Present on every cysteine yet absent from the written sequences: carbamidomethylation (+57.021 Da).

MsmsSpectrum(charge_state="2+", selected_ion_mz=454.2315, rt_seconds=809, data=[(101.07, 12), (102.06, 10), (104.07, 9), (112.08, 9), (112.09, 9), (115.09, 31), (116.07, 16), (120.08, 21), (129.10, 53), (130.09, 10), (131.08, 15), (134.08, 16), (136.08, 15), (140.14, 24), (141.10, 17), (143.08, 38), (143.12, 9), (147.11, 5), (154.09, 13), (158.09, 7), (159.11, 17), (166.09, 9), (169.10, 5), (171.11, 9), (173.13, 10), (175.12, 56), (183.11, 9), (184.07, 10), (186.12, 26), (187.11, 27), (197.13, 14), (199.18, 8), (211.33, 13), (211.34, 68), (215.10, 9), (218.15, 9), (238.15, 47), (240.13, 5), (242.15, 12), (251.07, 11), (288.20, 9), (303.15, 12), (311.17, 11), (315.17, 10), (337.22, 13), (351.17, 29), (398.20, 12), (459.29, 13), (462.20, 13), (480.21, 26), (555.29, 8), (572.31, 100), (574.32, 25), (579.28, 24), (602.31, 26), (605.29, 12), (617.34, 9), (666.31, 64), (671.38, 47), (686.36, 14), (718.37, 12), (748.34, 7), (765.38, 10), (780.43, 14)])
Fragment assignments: y3 +GKM[Oxidation] (351.17), y4 +E (480.21), y5 +V (579.28), y6 +S (666.31), y7 +V (765.38), b2 +AA (143.08), b3 +V (242.15), y4-H2O (462.20), y6-CH4SO (602.31), b4-H2O (311.17), a2 (115.09), int. EGK (315.17), Imm-E (102.06)
Candidates, best first:
* AAVSVEGKM[Oxidation] (0.99)
Modified residues: oxidation on M9
Molecular formula: C37H66N10O14S
Error: +0.4 ppm
Explained intensity: 25%
Backbone bonds with an ion: 5 of 8
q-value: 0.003
Neutral mass: 906.448 Da
Specificity: one end was not made by the enzyme
Order not fixed by the main ion series: G7-M9

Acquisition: A palaeoproteomic workflow was tested on laboratory paint reconstructions (mock-ups with egg or animal glue binders and various pigments, sampled as large and small samples) and then applied to micro-samples from a 15th-century panel painting to identify proteinaceous binders and their species of origin. This run is the large sample from paint mock-up C. The sample: material: paint reconstruction (mock-up). The peptides result from digestion with trypsin. Fragmentation: HCD.